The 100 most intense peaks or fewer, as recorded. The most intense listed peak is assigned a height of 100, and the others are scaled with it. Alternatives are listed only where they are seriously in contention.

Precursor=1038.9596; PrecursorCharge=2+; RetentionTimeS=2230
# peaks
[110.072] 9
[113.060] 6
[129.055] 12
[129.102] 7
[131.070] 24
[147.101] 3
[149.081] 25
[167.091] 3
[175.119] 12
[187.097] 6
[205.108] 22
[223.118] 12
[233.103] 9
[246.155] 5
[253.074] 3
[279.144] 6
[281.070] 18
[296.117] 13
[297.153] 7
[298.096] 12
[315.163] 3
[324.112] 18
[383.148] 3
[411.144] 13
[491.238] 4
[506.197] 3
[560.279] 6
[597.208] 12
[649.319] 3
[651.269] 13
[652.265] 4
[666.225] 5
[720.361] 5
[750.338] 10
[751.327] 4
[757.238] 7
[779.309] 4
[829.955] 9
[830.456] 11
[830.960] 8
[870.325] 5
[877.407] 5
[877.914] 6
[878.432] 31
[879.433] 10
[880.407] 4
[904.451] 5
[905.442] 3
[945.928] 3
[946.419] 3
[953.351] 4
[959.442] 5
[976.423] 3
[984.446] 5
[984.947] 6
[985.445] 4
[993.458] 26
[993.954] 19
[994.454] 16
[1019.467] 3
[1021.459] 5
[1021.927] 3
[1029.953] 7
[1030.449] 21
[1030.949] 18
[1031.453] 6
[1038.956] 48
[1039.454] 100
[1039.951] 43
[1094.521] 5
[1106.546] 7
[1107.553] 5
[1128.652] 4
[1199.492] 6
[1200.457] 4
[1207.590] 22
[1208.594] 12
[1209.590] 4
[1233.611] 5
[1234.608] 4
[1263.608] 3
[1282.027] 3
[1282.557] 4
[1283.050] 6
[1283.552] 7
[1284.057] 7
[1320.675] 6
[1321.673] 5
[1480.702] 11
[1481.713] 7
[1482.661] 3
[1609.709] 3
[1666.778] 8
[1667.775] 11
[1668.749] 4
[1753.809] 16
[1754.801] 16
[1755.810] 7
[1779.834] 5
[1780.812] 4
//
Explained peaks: y1+ (175.12); y2+ (246.16); y4+ (491.24); y5+ (651.27); y6+ (750.34); y7+ (878.43); y8+ (993.46); y9+ (1106.55); y10+ (1207.59); y11+ (1320.68); y12+ (1480.70); y14+ (1666.78); y15+ (1753.81); y15++ (877.41); y16++ (945.93); b2+ (324.11); b3+ (411.14); b5+ (597.21); b6+ (757.24); b7+ (870.33); b10+ (1199.49); y8-NH3+ (976.42); b8-H2O+ (953.35); a2+ (296.12); a3+ (383.15); precursor-H2O++ (1029.95); precursor-NH3++ (1030.45); precursor++ (1038.96); imm(H) (110.07); y15++ isotope (877.91); y7+ isotope (879.43); y8+ isotope (994.45); precursor-NH3++ isotope (1030.95); precursor-NH3++ 2nd isotope (1031.45); precursor++ isotope (1039.45); precursor++ 2nd isotope (1039.95); y9+ isotope (1107.55); y10+ isotope (1208.59); y10+ 2nd isotope (1209.59); y11+ isotope (1321.67); y12+ isotope (1481.71); y14+ isotope (1667.78); y15+ isotope (1754.80); y15+ 2nd isotope (1755.81)
Potential peptides: {"(+26)-C(cam)HSGEC(cam)ITLDKVC(cam)NMAR": "high, 90%"}
PTMs: an acetaldehyde adduct on the N-terminus, carbamidomethylation on C1, carbamidomethylation on C6 and carbamidomethylation on C13 | Theoretical neutral mass: 2075.9009 Da | Mass error: +1.8 ppm | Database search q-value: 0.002 | From protein: Low-density lipoprotein receptor (LDLR, P01130) | Protein's organism: Homo sapiens | Observed mass: 2075.905 Da

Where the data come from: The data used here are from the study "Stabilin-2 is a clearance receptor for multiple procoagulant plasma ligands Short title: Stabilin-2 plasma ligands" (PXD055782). The biological source of the sample is Homo sapiens. Conditions of this sample: material: cultured cells incubated with human plasma; treatment: human plasma and biotin (TurboID proximity labeling); extract: streptavidin pull-down of biotinylated proteins. Peptides were generated by digestion with trypsin. Spectra were acquired by HCD fragmentation; the instrument was Q Exactive.